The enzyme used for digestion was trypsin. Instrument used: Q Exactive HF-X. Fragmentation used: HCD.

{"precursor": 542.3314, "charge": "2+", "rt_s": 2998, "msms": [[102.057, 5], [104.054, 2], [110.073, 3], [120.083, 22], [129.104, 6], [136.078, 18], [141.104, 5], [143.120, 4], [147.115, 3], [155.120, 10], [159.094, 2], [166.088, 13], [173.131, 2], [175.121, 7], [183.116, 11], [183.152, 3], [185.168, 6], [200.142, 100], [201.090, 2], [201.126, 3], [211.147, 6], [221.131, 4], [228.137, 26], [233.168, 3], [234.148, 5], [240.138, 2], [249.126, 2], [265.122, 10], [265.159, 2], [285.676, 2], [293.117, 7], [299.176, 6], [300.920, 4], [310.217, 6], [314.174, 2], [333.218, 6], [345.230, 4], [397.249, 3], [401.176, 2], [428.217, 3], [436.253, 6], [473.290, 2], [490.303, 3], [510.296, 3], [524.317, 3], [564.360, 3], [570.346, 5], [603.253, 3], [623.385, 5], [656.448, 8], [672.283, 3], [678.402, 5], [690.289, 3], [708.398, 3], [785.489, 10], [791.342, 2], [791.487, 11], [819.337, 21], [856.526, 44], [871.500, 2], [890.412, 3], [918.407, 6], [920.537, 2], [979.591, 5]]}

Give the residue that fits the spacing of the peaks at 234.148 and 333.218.
The residue matching the gap of 99.070 is valine (V), residue mass 99.068.

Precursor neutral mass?
Mass (neutral) 1082.648 Da, computed as (m/z − 1.00728) × 2.

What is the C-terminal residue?
Residue: lysine (K).

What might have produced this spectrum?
{"NIAEIPLVSK": "99%"}

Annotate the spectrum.
147.115,y(1)
234.148,y(2)
333.218,y(3)
656.448,y(6)
785.489,y(7)
856.526,y(8)
228.137,b(2)
299.176,b(3)
428.217,b(4)
129.104,y(1)-H2O
200.142,a(2)
183.152,int IP-CO
201.090,int AE
211.147,int IP
310.217,int PLV
314.174,int IAE
397.249,int PLVS
102.057,imm(E)

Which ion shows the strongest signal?
At m/z 200.142 the ion is a(2), which denotes the first 2 residues (NI), charge 1+, minus CO.

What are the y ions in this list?
y1, y2, y3, y6, y7 and y8.

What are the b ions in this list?
b2, b3 and b4.

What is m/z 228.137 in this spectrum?
The ion b(2) gives the peak at m/z 228.137; it corresponds to the first 2 residues (NI), charge 1+.